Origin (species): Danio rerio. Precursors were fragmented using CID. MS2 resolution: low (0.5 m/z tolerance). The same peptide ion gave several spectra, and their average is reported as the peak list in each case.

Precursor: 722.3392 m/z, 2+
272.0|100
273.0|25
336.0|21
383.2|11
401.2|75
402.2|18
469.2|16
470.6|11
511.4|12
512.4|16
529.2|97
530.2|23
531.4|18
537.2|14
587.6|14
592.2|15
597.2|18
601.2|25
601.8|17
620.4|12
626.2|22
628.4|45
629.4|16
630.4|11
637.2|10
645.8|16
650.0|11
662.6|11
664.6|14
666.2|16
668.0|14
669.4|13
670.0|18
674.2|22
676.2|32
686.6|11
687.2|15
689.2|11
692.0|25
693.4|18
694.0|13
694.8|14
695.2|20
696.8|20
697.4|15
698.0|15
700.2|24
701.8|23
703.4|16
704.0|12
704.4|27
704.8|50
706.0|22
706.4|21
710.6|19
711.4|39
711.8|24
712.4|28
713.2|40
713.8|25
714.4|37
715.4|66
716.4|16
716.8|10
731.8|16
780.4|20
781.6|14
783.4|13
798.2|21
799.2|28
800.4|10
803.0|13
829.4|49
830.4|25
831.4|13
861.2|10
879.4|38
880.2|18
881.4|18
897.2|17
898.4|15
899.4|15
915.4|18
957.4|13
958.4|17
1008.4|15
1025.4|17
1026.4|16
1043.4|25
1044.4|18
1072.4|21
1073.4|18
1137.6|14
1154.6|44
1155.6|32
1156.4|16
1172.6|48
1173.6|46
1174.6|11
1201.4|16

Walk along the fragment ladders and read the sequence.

The precursor is at m/z 722.3392, its charge is 2+, and its neutral mass is 1442.664 Da.

y-ion series, C-terminus onward, starting at 19.018 (water plus a proton):
y2 272.0: +253.0 = possibly P + R (order not shown)
y3 401.2: +129.2 = E
y4 529.2: +128.0 = K/Q
y5 628.4: +99.2 = V
y6 715.4: +87.0 = S
y7 829.4: +114.0 = N
y8 957.4: +128.0 = K/Q
y9 1072.4: +115.0 = D
y10 1201.4: +129.0 = E
What remains between the final y ion and the whole peptide (MH+)? 242.3 = possibly E + L/I, or K/Q + N (order not shown)

Take a proton (1.007) as the start and read the b series from the N-terminus:
b? 915.4: +914.4 = an unread stretch
b? 1043.4: +128.0 = K/Q
b? 1172.6: +129.2 = E
Last b -> MH+ - H2O (whole peptide): 253.1 = possibly P + R (order not shown)

Sequence with mass gaps: <242.3>ED(K/Q)NSV(K/Q)E<253.0>.

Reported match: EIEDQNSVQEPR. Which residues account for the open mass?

The gap of 242.3 is EI, calculated 242.127.
The gap of 253.0 is PR, calculated 253.154.
Peptide mass: 1442.664 Da (calculated).

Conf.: 0.99
Annotated peaks:
ion	m/z
y(2)+	272.0
y(3)+	401.2
y(3)+ 13C	402.2
b(4)-H2O+	469.2
y(4)+	529.2
y(4)+ 13C	530.2
b(5)-H2O+	597.2
y(5)+	628.4
y(5)+ 13C	629.4
prec-H2O++	713.2
y(6)+	715.4
y(6)+ 13C	716.4
y(7)+	829.4
y(7)+ 13C	830.4
b(8)+	915.4
y(8)+	957.4
b(9)-H2O+	1025.4
b(9)+	1043.4
b(9)+ 13C	1044.4
y(9)+	1072.4
b(10)+	1172.6
y(10)+	1201.4